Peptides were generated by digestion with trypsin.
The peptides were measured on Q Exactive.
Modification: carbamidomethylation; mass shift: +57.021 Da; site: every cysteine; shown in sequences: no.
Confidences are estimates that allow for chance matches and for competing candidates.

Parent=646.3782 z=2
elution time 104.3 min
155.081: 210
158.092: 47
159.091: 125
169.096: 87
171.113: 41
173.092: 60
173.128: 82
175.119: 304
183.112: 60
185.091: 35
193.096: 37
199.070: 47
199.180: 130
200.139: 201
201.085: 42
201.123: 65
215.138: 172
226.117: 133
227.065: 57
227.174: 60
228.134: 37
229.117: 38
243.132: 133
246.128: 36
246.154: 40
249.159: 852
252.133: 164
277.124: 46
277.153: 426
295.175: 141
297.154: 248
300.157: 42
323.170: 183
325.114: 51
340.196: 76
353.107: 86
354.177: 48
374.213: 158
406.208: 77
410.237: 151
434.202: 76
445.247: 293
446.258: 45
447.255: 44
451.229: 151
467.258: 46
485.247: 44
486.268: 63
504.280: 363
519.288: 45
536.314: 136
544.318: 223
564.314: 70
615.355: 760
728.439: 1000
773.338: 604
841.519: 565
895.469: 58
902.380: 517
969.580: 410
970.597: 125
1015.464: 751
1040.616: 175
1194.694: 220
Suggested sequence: PGPAQLLAVAGAAR 99%
Elemental formula: C57H98N18O16
Error: +0.8 ppm
Intensity explained: 53%
Bonds covered: 12 of 13
Observed mass: 1290.742 Da
Stretches of unproven order: G11-A12
Annotation:
728.44: y8
615.36: y7
841.52: y9
969.58: y10
175.12: y1
445.25: y5
297.15: PAQ internal
544.32: y6
1194.69: y13
155.08: b2
323.17: b4
1040.62: y11
252.13: b3
374.21: y4
410.24: PAQL internal
451.23: b5
295.18: a4
536.31: a6
226.12: GPA internal
199.18: LL-CO internal
169.10: PA internal
434.20: b5-NH3
564.31: b6
227.17: LL internal
354.18: GPAQ internal
158.09: y1-NH3
171.11: AV internal
246.15: y2
228.13: VAG internal